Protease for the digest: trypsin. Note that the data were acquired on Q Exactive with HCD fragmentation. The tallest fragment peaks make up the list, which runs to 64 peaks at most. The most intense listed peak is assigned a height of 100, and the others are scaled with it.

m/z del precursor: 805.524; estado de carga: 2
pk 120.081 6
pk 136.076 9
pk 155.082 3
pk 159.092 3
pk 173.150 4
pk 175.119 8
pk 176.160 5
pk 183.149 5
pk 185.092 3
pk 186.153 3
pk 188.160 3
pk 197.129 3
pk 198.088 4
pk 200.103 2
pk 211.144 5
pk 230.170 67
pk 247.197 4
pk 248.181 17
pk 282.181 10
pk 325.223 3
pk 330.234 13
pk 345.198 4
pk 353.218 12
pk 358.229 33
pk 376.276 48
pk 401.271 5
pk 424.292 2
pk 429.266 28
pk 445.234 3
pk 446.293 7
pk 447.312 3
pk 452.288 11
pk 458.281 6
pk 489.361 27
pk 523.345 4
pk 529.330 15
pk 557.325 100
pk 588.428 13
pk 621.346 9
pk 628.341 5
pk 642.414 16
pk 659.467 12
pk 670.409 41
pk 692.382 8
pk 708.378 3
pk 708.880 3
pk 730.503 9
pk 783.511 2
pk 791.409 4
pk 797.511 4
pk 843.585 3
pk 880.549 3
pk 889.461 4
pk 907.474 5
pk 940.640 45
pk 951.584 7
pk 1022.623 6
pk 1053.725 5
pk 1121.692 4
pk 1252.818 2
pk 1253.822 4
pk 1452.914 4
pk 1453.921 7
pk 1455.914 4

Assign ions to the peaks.
* 376.276 = y1 +K(+229.16)
* 489.361 = y2 +I
* 588.428 = y3 +V
* 659.467 = y4 +A
* 730.503 = y5 +A
* 843.585 = y6 +L
* 940.640 = y7 +P
* 1053.725 = y8 +I
* 1252.818 = y10 +AQ
* 358.229 = b1 +(+229.16)-Q
* 429.266 = b2 +A
* 557.325 = b3 +Q
* 670.409 = b4 +I
* 880.549 = b6 +PL
* 951.584 = b7 +A
* 1022.623 = b8 +A
* 1121.692 = b9 +V
* 330.234 = a1
* 401.271 = a2
* 529.330 = a3
* 642.414 = a4
* 183.149 = int. IP-CO
* 200.103 = int. AQ
* 211.144 = int. IP
* 282.181 = int. PLA
* 353.218 = int. PLAA
* 452.288 = int. QIPL
* 230.170 = whole tag
* 1253.822 = y10 isotope

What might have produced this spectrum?
* (+229.16)-QAQIPLAAVIK(+229.16) | 90%

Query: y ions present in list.
y1, y2, y3, y4, y5, y6, y7, y8 and y10.

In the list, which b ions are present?
b1, b2, b3, b4, b6, b7, b8 and b9.